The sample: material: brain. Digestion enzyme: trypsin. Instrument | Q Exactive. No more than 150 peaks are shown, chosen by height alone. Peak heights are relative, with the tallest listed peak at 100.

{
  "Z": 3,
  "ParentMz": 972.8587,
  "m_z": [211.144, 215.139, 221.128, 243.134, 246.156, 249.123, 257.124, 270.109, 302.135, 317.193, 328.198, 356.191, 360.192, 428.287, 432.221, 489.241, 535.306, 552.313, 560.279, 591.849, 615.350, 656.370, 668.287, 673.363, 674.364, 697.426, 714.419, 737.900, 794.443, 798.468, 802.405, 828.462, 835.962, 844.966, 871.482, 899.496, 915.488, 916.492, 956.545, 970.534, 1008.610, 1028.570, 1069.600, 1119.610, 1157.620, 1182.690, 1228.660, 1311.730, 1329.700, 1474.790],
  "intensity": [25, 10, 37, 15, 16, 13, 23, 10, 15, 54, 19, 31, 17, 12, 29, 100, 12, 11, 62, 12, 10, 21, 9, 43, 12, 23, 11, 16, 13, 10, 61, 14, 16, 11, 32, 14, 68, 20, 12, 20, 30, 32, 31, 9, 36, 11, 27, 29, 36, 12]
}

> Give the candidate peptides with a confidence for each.
VGAGAPVYLAAVLEYLTAEILELAGN[Deamidated]AAR
Est. probability: 98%
Other contenders: none in contention

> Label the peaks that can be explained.
LT internal: 215.14
LE internal: 243.13
y2: 246.16
GAGA internal: 257.12
TAE internal: 302.14
y3: 317.19
a5: 328.20
b5: 356.19
PVY internal: 360.19
y4: 432.22
y5: 489.24
b7: 552.31
y6: 560.28
PVYLAA internal: 615.35
y7: 673.36
y7 isotope: 674.36
y8: 802.41
b9: 828.46
b10: 899.50
y9: 915.49
y9 isotope: 916.49
b11: 970.53
y10: 1028.57
b12: 1069.60
y11: 1157.62
b13: 1182.69
y12: 1228.66
b14: 1311.73
y13: 1329.70
b15: 1474.79

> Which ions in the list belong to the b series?
b5, b7, b9, b10, b11, b12, b13, b14 and b15.